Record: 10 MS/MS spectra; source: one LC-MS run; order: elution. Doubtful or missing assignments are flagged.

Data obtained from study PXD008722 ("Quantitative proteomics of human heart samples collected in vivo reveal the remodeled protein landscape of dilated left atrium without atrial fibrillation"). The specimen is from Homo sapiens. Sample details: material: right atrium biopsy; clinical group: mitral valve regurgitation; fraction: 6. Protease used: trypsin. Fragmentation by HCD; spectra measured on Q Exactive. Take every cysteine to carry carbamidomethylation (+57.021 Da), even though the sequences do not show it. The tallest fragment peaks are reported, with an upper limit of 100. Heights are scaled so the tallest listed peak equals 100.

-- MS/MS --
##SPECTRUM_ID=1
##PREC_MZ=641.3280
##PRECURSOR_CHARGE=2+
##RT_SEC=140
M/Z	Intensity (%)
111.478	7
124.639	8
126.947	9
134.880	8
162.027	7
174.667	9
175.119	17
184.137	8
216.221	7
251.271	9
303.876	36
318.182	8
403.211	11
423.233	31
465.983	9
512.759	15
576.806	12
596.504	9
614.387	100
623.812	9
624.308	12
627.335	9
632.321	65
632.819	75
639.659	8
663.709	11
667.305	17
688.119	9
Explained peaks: none made
Sequences that fit: none found

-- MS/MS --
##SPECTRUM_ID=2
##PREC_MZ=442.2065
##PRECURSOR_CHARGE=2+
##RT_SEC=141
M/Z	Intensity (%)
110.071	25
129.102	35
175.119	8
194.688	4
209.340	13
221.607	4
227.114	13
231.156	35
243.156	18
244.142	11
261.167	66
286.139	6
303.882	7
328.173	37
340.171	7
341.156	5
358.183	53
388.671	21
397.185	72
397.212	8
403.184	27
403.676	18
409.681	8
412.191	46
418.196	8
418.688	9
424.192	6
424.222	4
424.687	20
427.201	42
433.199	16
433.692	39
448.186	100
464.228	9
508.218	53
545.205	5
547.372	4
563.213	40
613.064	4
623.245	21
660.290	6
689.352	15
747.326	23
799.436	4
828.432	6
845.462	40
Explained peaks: none made
Sequences that fit: no peptide assigned

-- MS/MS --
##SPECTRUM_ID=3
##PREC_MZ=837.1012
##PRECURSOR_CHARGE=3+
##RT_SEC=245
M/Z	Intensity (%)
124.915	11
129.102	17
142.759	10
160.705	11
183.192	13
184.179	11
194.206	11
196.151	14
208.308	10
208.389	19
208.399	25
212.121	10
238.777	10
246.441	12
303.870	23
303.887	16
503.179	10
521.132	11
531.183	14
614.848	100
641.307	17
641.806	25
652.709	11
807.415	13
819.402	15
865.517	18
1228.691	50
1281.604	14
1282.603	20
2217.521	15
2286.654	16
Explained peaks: none made
Sequences that fit: no reliable match

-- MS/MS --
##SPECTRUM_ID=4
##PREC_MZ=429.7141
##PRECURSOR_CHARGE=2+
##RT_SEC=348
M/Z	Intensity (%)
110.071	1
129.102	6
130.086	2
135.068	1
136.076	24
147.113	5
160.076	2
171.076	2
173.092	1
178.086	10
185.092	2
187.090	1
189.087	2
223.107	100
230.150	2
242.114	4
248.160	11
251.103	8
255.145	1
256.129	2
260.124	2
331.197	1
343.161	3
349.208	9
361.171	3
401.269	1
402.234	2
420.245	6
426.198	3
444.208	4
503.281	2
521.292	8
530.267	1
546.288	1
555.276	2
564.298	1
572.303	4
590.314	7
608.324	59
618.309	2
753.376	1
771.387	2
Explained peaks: {"y1-18": 129.102, "y1-17": 130.086, "imm(Y)": 136.076, "y1": 147.113, "int(ST-18)": 171.076, "int(TA)": 173.092, "int(ST)": 189.087, "a2": 223.107, "y2-18": 230.150, "int(STA-18)": 242.114, "y2": 248.160, "b2": 251.103, "int(STA)": 260.124, "y3-18": 331.197, "y3": 349.208, "int(STAT)": 361.171, "y4-18": 402.234, "y4": 420.245, "y5-18": 503.281, "y5": 521.292, "y6-18": 590.314, "y6": 608.324, "y7-18": 753.376, "y7": 771.387}
Sequences that fit:
1) SYSTATTK	0.99
Share of listed intensity explained: 86%
Residues whose order the peaks leave open: none

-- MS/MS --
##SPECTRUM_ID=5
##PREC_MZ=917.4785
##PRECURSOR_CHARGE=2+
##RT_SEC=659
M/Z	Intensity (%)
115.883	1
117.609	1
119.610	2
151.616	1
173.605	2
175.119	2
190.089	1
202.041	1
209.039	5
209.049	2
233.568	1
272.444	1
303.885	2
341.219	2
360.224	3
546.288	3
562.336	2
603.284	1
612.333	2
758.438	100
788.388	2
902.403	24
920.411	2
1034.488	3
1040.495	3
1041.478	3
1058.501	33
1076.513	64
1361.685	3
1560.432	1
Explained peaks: none made
Sequences that fit: unknown

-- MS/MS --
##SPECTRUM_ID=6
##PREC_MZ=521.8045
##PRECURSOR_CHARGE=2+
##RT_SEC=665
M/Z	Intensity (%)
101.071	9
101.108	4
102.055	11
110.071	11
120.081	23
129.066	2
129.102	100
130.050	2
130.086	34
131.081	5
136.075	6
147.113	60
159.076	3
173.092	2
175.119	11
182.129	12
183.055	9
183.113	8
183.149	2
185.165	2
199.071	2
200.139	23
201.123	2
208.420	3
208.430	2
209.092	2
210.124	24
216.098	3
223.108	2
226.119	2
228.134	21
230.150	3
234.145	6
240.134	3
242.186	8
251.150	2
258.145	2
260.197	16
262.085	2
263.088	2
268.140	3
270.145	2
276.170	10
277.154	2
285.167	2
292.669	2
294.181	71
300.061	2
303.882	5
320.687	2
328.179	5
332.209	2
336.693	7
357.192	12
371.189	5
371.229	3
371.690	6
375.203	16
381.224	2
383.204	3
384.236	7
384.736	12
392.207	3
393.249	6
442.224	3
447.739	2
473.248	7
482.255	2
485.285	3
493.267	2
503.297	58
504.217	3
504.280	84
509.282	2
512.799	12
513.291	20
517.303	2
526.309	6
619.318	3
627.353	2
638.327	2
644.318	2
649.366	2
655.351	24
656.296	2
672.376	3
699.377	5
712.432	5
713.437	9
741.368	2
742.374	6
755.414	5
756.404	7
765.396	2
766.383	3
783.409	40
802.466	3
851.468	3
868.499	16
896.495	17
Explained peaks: {"a1": 101.071, "imm(K)": 101.108, "imm(E)": 102.055, "y1-18": 129.102, "y1-17": 130.086, "y1": 147.113, "y2-18": 242.186, "y2": 260.197, "b2-17": 268.140, "b2": 285.167, "b5(2+)": 328.179, "int(LQE)": 371.189, "y3-17": 371.229, "b3-17": 381.224, "b6-18(2+)": 383.204, "b6(2+)": 392.207, "b4-17": 509.282, "precursor-18(2+)": 512.799, "precursor-17(2+)": 513.291, "y4": 517.303, "b4": 526.309, "a5": 627.353, "b5-17": 638.327, "b5": 655.351, "a6": 755.414, "b6-18": 765.396, "b6-17": 766.383, "b6": 783.409, "a7": 868.499, "b7": 896.495}
Sequences that fit:
1) QRLQEQLK	0.70

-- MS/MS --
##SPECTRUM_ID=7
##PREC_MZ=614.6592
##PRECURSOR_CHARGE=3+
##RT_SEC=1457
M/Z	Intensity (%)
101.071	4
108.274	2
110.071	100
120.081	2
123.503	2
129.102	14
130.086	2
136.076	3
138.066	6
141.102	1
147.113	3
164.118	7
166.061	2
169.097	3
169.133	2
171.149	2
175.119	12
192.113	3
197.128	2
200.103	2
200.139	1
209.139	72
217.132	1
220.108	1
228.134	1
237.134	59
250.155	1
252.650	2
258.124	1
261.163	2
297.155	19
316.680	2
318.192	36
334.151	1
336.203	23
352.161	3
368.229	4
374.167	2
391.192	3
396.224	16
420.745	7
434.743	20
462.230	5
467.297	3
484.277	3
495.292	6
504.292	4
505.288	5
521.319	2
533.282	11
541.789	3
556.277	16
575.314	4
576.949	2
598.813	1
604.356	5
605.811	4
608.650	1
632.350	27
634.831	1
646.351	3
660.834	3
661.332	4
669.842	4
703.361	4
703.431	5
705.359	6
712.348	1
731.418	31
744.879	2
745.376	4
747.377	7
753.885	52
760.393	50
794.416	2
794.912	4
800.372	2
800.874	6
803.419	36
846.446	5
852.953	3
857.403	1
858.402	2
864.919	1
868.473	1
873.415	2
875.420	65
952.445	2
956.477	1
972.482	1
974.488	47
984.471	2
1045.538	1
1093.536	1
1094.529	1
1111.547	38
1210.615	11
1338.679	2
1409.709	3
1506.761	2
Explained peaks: {"a1": 101.071, "y1-18": 129.102, "y1-17": 130.086, "imm(Y)": 136.076, "y1": 147.113, "b2": 200.103, "b5(2+)": 316.680, "b8(2+)": 556.277, "a5": 604.356, "b9(2+)": 605.811, "b5": 632.350, "b8-18": 1093.536, "b8-17": 1094.529, "b8": 1111.547, "b9": 1210.615}
Sequences that fit:
1) QALRYYRCVVSEGLK	0.35

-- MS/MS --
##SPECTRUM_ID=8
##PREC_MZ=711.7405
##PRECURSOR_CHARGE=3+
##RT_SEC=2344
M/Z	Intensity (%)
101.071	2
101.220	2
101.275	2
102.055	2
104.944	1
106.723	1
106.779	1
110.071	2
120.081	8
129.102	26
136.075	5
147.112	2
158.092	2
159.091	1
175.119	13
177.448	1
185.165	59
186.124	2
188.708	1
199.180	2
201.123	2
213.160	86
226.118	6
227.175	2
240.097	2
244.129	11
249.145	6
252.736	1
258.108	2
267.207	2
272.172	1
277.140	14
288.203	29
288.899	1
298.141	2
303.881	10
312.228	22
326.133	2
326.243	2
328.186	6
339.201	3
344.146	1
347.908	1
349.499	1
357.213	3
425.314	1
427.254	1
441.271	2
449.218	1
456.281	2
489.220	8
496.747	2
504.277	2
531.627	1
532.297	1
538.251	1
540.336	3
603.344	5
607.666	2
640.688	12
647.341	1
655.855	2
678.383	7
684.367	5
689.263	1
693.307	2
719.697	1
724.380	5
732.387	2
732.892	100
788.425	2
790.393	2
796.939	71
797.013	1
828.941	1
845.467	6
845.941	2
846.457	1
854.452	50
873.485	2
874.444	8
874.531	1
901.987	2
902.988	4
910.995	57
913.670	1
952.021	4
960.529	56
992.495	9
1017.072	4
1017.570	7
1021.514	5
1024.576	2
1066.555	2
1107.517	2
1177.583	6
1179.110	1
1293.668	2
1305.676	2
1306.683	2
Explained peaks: none made
Sequences that fit: not identified

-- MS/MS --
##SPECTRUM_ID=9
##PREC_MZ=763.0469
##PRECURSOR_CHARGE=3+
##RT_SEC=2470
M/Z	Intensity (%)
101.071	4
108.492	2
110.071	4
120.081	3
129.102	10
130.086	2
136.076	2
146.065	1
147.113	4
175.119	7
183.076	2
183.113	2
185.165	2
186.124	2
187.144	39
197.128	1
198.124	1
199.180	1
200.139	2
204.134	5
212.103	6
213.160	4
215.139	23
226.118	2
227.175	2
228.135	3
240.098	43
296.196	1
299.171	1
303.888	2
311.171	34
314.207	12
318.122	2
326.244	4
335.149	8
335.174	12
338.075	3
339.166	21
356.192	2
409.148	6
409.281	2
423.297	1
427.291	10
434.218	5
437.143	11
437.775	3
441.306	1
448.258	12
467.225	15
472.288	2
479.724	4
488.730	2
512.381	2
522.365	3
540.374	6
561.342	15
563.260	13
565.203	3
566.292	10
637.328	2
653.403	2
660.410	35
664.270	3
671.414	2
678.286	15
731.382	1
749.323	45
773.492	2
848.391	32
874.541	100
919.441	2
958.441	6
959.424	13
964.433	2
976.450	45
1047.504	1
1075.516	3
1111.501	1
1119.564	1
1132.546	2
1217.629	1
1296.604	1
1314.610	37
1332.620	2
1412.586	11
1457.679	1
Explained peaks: none made
Sequences that fit: not identified

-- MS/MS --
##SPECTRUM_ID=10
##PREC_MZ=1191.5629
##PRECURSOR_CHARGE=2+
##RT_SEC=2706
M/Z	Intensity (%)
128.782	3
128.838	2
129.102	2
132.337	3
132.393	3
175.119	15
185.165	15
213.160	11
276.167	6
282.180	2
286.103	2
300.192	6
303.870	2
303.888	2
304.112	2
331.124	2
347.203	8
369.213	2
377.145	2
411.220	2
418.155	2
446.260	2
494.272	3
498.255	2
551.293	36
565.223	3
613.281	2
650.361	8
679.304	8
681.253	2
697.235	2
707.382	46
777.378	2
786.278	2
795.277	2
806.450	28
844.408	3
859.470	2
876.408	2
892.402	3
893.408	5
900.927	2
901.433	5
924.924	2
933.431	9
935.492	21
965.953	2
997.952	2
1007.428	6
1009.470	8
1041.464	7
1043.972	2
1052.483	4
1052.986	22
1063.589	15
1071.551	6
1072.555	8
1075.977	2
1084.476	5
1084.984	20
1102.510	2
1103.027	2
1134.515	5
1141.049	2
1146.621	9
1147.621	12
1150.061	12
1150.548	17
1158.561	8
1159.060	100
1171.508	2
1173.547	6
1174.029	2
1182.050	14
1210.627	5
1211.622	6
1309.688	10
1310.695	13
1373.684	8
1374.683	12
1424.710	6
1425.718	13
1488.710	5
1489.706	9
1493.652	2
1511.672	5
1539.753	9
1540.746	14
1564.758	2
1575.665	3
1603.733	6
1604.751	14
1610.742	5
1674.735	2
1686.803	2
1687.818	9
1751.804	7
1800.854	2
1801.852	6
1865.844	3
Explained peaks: none made
Sequences that fit: not identified
A peptide near this m/z would explain some peaks: LVSSENFDDYM(+15.99)KEVGVGFATR/2 at m/z 1190.56, with y1 175.119, b2 213.160, y2 276.167, b3 300.192, y3 347.203, y4 494.272, y5 551.293, y6 650.361, y7 707.382, b7 777.378, y8 806.450, b8 892.402, y9 935.492, b9 1007.428, y10 1063.589, y11 1210.627, y12 1373.684, y13 1488.710, y14 1603.733